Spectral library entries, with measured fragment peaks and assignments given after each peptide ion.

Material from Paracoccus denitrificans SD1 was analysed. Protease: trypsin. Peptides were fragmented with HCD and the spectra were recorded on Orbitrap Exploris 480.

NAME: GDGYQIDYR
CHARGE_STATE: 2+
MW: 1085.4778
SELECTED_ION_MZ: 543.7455
Product m/z, abundance, label
84.05, 55, Q-NH3 immonium
84.08, 60, 
86.10, 268, L/I immonium
87.06, 47, 
101.07, 161, Q immonium
110.07, 199, 
127.05, 159, 
129.10, 103, 
136.08, 765, Y immonium
145.06, 88, a2+
147.11, 70, 
157.13, 43, 
158.09, 43, y1-NH3+
173.06, 206, b2+
173.09, 46, 
175.12, 237, y1+
181.10, 39, 
189.09, 54, 
193.10, 325, GY-CO internal
197.13, 46, 
201.12, 56, 
217.08, 127, 
221.09, 95, GY internal
230.08, 167, b3+
246.18, 64, 
251.15, 47, 
254.15, 59, 
262.15, 390, 
290.11, 67, 
292.13, 46, YQ internal
299.17, 193, 
321.15, 45, y2-NH3+
338.18, 999, y2+
338.67, 89, y5-H2O++
347.13, 484, 
360.22, 78, 
365.14, 206, a4+
370.25, 110, 
375.13, 49, b4-H2O+
379.68, 220, 
393.14, 47, b4+
398.24, 70, 
431.26, 42, 
436.23, 80, 
439.23, 42, 
453.21, 282, y3+
467.23, 65, 
490.26, 69, 
497.21, 43, 
534.81, 46, 
566.29, 376, y4+
616.34, 69, 
621.30, 212, 
676.34, 65, y5-H2O+
677.33, 194, y5-NH3+
687.38, 115, 
694.35, 656, y5+
758.36, 145, 
816.42, 90, 
826.37, 68, 
857.41, 84, y6+
871.45, 55, 
914.44, 148, y7+
915.46, 71, 
Match confidence: almost certain

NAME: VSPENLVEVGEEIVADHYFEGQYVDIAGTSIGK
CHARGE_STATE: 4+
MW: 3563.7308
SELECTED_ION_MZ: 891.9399
Product m/z, abundance, label
263.14, 50, YV internal
297.12, 44, 
316.11, 43, GEE internal
317.22, 82, y3+
341.15, 128, PEN internal
378.17, 144, YVD internal
404.25, 141, y4+
412.22, 41, 
454.23, 104, PENL internal
505.30, 80, y5+
510.22, 46, b5-NH3+
525.31, 44, 
527.25, 66, b5+
541.26, 56, 
553.30, 122, y11-H2O++
562.32, 707, y6+
612.33, 49, a6+
622.32, 41, b6-H2O+
623.30, 124, b6-NH3+
633.36, 727, y7+
640.33, 245, b6+
682.34, 96, PENLVE internal
722.37, 63, b7-NH3+
739.40, 154, b7+
746.44, 284, y8+
781.41, 98, 
807.37, 54, 
843.46, 44, y9-H2O+
851.41, 59, b8-NH3+
861.47, 999, y9+
868.44, 151, b8+
936.42, 41, 
948.39, 68, 
950.48, 62, b9-NH3+
960.54, 392, y10+
967.51, 158, b9+
1035.99, 91, y19++
1047.45, 66, 
1064.50, 60, 
1065.01, 86, 
1073.50, 49, 
1085.53, 51, y20++
1096.52, 69, 
1120.53, 43, b20-NH3++
1123.60, 175, y11+
1128.53, 111, 
1129.03, 174, b20++
1161.53, 56, 
1166.56, 47, 
1210.56, 87, 
1213.07, 49, b22-NH3++
1221.59, 87, b22++
1282.61, 78, b12+
1290.57, 69, 
1303.62, 43, 
1309.65, 42, 
1317.11, 49, 
1389.63, 44, 
1396.70, 41, 
1475.64, 117, 
1574.74, 44, 
1703.75, 60, 
1803.82, 47, 
1852.79, 48, 
Match confidence: almost certain

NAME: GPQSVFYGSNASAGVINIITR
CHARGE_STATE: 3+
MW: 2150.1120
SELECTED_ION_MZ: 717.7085
Product m/z, abundance, label
155.08, 63, b2+
157.13, 75, 
175.12, 216, y1+
185.13, 133, 
185.16, 940, VI-CO internal
191.12, 61, 
199.18, 135, II-CO internal
213.16, 500, VI internal
218.15, 109, 
226.12, 130, PQ internal
227.18, 63, II internal
228.13, 170, IN internal
267.11, 179, 
276.17, 168, y2+
283.14, 147, b3+
298.21, 78, 
300.15, 175, 
352.16, 59, b4-H2O+
370.17, 56, b4+
371.19, 64, 
389.25, 216, y3+
399.22, 73, 
417.24, 251, 
441.25, 59, a5+
451.23, 198, b5-H2O+
469.24, 69, b5+
470.25, 55, 
502.33, 184, y4+
516.31, 247, 
598.29, 73, b6-H2O+
604.28, 66, 
607.32, 54, 
615.38, 181, 
616.38, 766, y5+
626.80, 123, 
641.81, 56, 
662.31, 71, 
665.32, 59, 
686.42, 292, 
729.46, 999, y6+
734.37, 78, 
734.88, 163, 
736.36, 213, 
757.46, 230, 
761.37, 73, b7-H2O+
789.42, 57, 
820.42, 136, 
828.53, 187, y7+
876.47, 68, 
885.55, 940, y8+
905.54, 70, 
934.00, 131, 
949.52, 130, 
956.59, 457, y9+
969.00, 75, 
969.51, 524, 
1043.62, 374, y10+
1201.65, 276, 
1202.67, 382, 
1246.66, 128, 
1281.62, 56, 
1324.62, 54, 
1330.70, 54, 
1468.76, 77, 
Match confidence: almost certain